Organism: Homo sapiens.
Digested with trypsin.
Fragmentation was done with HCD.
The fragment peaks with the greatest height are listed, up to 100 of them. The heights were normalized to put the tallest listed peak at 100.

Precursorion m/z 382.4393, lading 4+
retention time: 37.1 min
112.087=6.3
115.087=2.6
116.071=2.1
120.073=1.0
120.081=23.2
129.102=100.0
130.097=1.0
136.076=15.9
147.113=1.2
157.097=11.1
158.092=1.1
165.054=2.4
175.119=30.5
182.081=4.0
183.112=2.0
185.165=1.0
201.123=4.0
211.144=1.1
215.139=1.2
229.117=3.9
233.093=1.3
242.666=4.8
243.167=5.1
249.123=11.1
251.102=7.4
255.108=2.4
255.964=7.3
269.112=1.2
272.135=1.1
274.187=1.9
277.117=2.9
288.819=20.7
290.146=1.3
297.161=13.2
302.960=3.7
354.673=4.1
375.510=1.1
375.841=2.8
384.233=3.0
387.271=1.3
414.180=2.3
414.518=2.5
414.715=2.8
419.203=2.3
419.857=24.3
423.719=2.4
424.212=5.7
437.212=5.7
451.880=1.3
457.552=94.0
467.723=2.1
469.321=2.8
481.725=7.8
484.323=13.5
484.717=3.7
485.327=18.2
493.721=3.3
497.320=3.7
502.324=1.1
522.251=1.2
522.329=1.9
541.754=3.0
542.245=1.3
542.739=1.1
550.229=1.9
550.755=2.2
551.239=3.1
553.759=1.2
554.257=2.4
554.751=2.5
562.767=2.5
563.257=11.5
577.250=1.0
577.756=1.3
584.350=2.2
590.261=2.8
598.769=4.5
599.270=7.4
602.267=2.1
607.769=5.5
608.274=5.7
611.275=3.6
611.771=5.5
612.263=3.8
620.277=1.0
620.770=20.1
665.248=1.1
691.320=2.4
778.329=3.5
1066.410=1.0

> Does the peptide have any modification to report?
No.

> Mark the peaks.
a2 = 129.102, y10+++ = 457.552, y1 = 175.119, y9+++ = 419.857, Imm-F = 120.081, y6+++ = 288.819, y9-NH3++ = 620.770, Imm-Y = 136.076, y4++ = 297.161, y8-NH3++ = 563.257, b2 = 157.097, y7-NH3++ = 481.725, Imm-R-NH3 = 112.087, y6-NH3++ = 424.212, y3 = 437.212, y5++ = 354.673, internal ID-CO = 201.123, internal ID = 229.117, y8-H2O++ = 562.767, y6-H2O++ = 423.719, y5-NH3 = 691.320, y3-H2O = 419.203, internal DYDR = 550.229, y2 = 290.146, y2-H2O = 272.135, y1-NH3 = 158.092, y9-H2O++ = 620.277

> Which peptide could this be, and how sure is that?
GVIDYDRDRFDR (confidence 0.99)